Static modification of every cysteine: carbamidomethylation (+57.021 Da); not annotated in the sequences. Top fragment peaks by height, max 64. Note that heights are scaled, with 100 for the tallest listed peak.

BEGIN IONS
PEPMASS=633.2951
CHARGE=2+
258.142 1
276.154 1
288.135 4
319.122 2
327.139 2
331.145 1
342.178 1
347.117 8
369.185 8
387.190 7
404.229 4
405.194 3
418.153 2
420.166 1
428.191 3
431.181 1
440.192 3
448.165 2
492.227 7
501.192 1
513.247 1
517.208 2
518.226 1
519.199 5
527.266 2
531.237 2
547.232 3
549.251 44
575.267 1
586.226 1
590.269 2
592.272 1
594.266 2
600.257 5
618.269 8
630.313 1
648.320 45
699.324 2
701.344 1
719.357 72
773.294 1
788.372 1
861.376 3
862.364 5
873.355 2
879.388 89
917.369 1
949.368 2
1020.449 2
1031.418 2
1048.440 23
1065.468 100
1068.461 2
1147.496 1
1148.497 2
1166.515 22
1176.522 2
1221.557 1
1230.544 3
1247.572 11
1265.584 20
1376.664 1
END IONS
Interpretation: VTWCAVGSEEK
ID confidence: almost certain
Mods: only the fixed ones | Monoisotopic mass: 1264.5758 Da | Bond coverage: 9 of 10 | Organism: Mus musculus | Order taken from the database: E10-K11
Fragment annotation: 276.154 is y2 | 405.194 is y3 | 492.227 is y4 | 549.251 is y5 | 648.320 is y6 | 719.357 is y7 | 879.388 is y8 | 440.192 is y8++ | 1065.468 is y9 | 1166.515 is y10 | 547.232 is b4 | 618.269 is b5 | 258.142 is y2-H2O | 387.190 is y3-H2O | 531.237 is y5-H2O | 630.313 is y6-H2O | 701.344 is y7-H2O | 862.364 is y8-NH3 | 1048.440 is y9-NH3 | 1148.497 is y10-H2O | 369.185 is b3-H2O | 600.257 is b5-H2O | 699.324 is b6-H2O | 1265.584 is precursor | 288.135 is int TW | 319.122 is int WC-CO | 331.145 is int CAV | 347.117 is int WC | 418.153 is int WCA | 448.165 is int TWC | 519.199 is int TWCA

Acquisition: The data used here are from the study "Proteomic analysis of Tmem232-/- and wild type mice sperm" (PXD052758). The specimen is from Mus musculus. Sample details: material: sperm from caudal epididymis; time: 8 weeks old; multiplexed genotypes: Tmem232 knockout and wild type. Protein cleavage by trypsin. Data were collected on timsTOF Pro. Fragment m/z values are singly charged equivalents where a charge could be assigned, and as recorded otherwise.